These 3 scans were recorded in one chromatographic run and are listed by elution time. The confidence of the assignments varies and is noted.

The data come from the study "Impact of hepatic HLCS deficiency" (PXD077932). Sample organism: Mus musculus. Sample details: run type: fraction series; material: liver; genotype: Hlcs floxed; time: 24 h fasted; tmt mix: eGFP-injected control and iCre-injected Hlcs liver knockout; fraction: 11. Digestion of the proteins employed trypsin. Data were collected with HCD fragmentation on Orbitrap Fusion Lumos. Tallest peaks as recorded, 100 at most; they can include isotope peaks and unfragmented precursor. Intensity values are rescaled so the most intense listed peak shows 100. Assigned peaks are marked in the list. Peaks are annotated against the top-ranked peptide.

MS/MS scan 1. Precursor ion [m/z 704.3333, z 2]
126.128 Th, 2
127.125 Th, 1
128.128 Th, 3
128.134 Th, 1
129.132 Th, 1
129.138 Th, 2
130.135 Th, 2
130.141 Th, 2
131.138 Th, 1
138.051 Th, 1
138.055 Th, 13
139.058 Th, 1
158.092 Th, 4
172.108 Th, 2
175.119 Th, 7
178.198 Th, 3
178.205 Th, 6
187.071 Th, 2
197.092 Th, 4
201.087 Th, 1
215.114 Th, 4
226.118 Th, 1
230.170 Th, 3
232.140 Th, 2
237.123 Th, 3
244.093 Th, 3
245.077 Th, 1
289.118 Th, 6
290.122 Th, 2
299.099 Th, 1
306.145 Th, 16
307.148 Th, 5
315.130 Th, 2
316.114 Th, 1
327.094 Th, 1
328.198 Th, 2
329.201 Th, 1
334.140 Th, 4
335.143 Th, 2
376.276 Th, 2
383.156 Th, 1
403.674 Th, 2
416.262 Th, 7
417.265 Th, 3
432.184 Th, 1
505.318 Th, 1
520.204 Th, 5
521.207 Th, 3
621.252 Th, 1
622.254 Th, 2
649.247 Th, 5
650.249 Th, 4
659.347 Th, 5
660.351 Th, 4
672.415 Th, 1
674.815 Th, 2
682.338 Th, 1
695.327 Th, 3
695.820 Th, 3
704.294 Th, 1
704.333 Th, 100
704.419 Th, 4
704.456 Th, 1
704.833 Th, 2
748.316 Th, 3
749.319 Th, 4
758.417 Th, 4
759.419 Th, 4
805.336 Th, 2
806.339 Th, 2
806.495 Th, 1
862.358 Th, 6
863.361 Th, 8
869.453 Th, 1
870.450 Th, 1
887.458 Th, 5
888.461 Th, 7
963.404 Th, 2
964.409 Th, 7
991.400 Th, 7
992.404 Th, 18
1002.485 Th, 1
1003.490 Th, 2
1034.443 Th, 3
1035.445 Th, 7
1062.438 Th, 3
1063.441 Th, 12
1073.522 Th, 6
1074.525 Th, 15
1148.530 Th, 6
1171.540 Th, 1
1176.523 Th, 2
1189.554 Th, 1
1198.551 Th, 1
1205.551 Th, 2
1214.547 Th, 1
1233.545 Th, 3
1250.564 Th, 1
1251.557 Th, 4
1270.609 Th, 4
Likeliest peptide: no peptide assigned
Observed mass: 1406.652 Da

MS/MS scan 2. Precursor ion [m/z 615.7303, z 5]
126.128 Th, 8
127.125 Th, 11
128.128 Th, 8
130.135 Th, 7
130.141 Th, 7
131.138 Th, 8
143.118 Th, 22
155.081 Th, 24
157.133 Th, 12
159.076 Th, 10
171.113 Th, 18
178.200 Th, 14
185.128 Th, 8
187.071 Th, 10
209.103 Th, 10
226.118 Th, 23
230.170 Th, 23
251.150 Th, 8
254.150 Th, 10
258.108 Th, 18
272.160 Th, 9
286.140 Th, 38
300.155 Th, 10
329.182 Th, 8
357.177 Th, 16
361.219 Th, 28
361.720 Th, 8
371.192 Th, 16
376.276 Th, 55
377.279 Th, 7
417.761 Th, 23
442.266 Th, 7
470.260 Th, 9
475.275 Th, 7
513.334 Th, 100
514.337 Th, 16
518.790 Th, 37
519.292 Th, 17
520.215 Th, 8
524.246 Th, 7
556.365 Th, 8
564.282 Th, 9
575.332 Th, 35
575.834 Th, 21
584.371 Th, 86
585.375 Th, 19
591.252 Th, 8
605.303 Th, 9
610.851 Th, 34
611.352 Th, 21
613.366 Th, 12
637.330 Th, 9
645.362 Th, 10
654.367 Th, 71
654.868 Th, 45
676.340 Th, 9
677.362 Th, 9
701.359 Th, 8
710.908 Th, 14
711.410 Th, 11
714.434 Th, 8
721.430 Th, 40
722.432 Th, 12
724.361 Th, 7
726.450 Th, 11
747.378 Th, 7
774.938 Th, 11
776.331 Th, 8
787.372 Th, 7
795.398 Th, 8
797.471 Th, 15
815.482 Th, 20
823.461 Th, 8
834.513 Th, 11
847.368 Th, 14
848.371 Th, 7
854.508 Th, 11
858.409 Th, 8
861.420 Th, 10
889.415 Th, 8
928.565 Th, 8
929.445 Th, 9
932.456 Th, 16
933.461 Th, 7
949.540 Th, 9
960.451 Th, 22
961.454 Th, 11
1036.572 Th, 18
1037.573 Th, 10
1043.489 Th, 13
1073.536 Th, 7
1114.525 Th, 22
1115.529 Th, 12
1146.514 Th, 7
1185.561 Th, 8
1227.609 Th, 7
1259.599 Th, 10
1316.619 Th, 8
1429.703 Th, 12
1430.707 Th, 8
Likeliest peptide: not identified
Observed mass: 3073.615 Da

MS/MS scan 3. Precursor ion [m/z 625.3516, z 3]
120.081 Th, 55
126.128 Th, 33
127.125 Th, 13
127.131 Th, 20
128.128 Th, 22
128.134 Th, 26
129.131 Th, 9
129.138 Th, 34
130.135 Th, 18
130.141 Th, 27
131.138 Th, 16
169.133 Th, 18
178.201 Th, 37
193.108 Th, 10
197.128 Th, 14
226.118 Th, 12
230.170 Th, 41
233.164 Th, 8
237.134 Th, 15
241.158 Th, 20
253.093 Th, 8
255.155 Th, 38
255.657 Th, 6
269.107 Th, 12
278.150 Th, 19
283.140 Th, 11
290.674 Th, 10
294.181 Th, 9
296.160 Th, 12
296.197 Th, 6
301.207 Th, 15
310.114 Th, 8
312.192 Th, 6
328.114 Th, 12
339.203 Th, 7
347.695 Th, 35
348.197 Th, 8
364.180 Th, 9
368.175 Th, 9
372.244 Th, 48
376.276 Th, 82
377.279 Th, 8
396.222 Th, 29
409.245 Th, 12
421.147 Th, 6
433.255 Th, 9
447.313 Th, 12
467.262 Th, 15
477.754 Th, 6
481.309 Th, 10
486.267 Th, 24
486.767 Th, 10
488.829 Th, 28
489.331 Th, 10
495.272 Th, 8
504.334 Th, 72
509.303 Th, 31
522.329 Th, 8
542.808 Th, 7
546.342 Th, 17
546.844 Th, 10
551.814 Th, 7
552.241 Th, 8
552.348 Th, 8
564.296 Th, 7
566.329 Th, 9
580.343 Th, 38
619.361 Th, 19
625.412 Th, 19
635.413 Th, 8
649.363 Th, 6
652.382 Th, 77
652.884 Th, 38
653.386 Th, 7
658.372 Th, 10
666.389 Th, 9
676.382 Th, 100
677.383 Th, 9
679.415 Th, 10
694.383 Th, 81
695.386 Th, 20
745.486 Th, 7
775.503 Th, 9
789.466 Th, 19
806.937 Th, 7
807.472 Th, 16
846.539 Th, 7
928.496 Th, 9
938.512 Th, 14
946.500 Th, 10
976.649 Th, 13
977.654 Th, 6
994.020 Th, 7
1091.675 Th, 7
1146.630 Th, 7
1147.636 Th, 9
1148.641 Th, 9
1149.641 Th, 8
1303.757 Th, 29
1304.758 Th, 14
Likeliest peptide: no confident match
Observed mass: 1873.033 Da